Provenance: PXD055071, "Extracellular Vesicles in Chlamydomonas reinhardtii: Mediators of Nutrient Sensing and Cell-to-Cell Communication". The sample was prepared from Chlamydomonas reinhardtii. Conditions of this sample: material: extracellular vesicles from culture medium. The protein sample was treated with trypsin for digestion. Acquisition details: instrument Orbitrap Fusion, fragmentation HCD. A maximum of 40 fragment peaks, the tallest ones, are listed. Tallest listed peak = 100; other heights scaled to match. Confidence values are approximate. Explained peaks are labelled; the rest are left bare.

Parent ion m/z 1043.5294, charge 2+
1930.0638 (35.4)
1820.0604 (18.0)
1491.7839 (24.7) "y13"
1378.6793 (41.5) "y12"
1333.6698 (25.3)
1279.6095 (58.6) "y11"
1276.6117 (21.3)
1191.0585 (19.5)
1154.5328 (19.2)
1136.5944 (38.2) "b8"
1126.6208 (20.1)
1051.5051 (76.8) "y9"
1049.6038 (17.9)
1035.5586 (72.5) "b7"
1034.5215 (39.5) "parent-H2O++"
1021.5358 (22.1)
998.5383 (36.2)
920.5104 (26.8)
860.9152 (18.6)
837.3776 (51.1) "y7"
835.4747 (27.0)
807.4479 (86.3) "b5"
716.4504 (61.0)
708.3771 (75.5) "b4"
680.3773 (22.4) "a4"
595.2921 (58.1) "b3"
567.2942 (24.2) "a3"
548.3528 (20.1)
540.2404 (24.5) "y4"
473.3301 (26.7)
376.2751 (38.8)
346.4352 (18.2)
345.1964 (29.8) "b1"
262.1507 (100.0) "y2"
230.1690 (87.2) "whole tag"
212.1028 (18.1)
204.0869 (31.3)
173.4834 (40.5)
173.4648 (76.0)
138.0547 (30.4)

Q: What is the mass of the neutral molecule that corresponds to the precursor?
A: First m/z − 1.00728, then × 2: 2085.044 Da.

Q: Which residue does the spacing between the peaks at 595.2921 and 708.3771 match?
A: Subtraction gives 113.0850, which matches the residue mass of leucine or isoleucine (L/I) (113.0841).

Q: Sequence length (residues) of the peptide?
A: Peptide length = 16 residues.

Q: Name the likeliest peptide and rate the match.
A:
* [+229.1629]-DSYLVLDTLPAEYDSR, probability 99%